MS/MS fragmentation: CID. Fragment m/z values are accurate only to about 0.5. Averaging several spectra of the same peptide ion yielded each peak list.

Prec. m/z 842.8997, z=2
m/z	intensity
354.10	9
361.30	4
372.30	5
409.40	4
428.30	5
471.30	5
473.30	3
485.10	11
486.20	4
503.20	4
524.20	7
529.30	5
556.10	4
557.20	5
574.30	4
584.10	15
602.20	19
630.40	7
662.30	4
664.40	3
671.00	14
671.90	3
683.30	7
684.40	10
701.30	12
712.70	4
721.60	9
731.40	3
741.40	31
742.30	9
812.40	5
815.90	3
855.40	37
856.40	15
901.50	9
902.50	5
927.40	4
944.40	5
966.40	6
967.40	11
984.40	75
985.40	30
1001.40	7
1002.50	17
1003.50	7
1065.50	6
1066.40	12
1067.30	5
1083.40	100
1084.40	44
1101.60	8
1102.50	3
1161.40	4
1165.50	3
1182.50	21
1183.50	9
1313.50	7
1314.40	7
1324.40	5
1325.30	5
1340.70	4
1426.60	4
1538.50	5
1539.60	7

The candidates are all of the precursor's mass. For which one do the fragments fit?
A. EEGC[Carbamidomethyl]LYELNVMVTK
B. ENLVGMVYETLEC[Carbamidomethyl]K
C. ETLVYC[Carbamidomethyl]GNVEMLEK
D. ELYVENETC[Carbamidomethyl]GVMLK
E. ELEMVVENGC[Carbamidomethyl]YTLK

Option E: ELEMVVENGC[Carbamidomethyl]YTLK. Series b and y, matched ions: 2 for A, 4 for B, 3 for C, 2 for D and 20 for E.

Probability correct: 0.99
Identified fragments:
354.10	b3-H2O
361.30	y3
428.30	y7++
485.10	b4-H2O
486.20	b4-H2O M+1
503.20	b4
524.20	y4
574.30	a5
584.10	b5-H2O
602.20	b5
683.30	b6-H2O
684.40	y5
701.30	b6
721.60	y12++
741.40	y6
742.30	y6 M+1
812.40	b7-H2O
855.40	y7
856.40	y7 M+1
927.40	b8-NH3
944.40	b8
966.40	y8-H2O
967.40	y8-NH3
984.40	y8
985.40	y8 M+1
1001.40	b9
1065.50	y9-H2O
1066.40	y9-NH3
1067.30	y9-NH3 M+1
1083.40	y9
1084.40	y9 M+1
1161.40	b10
1165.50	y10-NH3
1182.50	y10
1183.50	y10 M+1
1313.50	y11
1324.40	b11
1325.30	b11 M+1